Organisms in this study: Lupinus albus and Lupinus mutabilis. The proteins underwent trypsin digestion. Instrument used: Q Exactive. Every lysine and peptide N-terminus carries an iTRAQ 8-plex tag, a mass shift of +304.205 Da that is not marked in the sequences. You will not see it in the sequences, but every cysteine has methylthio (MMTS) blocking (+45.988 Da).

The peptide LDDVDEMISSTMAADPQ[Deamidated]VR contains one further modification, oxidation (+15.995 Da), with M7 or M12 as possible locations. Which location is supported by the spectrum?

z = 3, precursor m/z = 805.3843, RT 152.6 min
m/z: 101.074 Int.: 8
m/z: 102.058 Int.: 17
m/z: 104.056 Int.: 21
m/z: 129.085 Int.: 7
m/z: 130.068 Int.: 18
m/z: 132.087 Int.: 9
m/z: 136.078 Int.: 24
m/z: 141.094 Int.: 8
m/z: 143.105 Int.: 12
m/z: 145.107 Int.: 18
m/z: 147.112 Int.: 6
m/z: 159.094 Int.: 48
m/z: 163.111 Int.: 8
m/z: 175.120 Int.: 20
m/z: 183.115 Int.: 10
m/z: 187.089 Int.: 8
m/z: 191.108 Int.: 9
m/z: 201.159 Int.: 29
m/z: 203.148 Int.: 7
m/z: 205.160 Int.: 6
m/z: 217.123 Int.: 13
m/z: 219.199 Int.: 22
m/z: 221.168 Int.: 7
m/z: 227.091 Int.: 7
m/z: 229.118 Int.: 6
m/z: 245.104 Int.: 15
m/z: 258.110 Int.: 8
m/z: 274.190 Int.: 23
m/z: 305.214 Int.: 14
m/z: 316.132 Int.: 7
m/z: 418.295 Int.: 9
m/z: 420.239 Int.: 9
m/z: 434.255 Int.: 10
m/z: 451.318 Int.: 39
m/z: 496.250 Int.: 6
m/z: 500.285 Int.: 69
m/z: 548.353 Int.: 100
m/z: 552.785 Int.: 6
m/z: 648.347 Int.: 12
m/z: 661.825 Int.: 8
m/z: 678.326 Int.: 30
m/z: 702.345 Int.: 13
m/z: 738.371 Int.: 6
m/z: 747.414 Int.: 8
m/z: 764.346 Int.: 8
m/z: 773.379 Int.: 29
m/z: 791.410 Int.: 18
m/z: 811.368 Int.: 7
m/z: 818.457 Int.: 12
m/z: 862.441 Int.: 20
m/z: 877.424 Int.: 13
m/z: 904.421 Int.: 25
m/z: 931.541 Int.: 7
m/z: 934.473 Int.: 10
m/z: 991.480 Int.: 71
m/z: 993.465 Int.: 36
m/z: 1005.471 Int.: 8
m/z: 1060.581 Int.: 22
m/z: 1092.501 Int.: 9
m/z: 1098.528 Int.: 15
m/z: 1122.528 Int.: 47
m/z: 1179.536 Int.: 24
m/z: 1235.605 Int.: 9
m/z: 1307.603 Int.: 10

Ion(s) y8+ at 904.421, b7+ at 1122.528 and y11+ at 1179.536: match for M12, no match for M7. Position of the modification: M12. Written out: LDDVDEMISSTM[Oxidation]AADPQ[Deamidated]VR.

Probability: 0.85
Other possibilities: LDDVDEMISSTMAADP[Oxidation]Q[Deamidated]VR (confidence 0.10)
Annotation (first sequence): 175.120 -> y1+ +R, 274.190 -> y2+ +V, 500.285 -> y4+ +PQ[Deamidated], 904.421 -> y8+, 1005.471 -> y9+ +T, 1092.501 -> y10+ +S, 1179.536 -> y11+ +S, 418.295 -> b1+ +L, 648.347 -> b3+ +DD, 747.414 -> b4+ +V, 862.441 -> b5+ +D, 991.480 -> b6+ +E, 1122.528 -> b7+ +M, 1235.605 -> b8+ +I, 129.085 -> y2-NH3++, 258.110 -> internal AAD, 305.214 -> whole tag